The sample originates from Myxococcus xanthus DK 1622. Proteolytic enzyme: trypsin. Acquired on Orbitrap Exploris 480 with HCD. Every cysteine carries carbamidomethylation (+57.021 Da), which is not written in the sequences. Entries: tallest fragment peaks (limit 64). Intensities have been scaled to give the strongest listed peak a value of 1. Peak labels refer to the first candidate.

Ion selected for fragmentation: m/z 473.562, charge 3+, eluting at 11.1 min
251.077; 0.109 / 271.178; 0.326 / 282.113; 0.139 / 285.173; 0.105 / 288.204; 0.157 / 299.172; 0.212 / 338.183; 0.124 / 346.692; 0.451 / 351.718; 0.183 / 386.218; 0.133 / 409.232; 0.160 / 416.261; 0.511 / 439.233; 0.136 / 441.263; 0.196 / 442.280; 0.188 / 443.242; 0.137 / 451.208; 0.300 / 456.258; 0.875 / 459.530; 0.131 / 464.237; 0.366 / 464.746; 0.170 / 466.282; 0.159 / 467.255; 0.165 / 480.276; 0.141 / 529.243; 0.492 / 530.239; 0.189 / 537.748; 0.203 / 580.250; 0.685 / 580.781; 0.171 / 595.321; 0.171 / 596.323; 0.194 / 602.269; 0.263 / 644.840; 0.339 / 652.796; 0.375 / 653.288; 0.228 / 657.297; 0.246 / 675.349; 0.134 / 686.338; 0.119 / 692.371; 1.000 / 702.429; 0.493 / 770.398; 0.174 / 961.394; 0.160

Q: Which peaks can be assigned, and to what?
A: 338.183 [y2 +YR]; 466.282 [y3 +K]; 595.321 [y4 +E]; 692.371 [y5 +P]; 346.692 [y5^2]; 451.208 [b4]; 580.250 [b5 +E]; 675.349 [y5-NH3]; 282.113 [b5-NH3^2]

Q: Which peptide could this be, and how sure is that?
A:
  HANQEFPEKYR	very likely, 90%